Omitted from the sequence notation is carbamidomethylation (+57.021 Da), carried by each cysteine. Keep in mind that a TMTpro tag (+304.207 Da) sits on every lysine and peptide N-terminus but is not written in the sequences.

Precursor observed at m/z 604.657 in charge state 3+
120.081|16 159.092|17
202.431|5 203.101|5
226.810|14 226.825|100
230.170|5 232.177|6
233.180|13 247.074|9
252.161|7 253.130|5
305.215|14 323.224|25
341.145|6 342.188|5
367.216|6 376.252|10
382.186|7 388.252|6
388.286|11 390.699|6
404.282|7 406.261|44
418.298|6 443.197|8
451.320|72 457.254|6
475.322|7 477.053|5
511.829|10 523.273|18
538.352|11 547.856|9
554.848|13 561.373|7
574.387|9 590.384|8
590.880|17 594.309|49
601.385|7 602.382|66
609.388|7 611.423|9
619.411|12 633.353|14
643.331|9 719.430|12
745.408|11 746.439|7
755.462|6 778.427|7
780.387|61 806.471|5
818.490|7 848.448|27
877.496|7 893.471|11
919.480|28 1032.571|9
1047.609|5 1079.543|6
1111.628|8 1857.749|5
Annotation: [(253.13, "y_2 +PH"), (523.27, "y_4 +NR"), (594.31, "y_5 +A"), (780.39, "y_6 +W"), (390.70, "y_6++"), (893.47, "y_7 +L"), (1079.54, "y_9 +DA"), (406.26, "b_1 +T"), (602.38, "b_3 +PV"), (848.45, "b_5 +MD"), (919.48, "b_6 +A"), (1032.57, "b_7 +L"), (382.19, "y_6-NH3++"), (475.32, "a_2"), (574.39, "a_3"), (342.19, "int(ANR)"), (443.20, "int(PVMD)"), (159.09, "imm. W"), (305.22, "intact tag")]
Best candidate: TPVMDALWANRPH
Est. probability: 99%
PTMs: only the fixed ones
Molecular formula: C75[13C]7H127N21[15N]2O21S
Theoretical neutral mass: 1810.9473 Da

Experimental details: Digest: trypsin. MS/MS acquired on Orbitrap Fusion Lumos.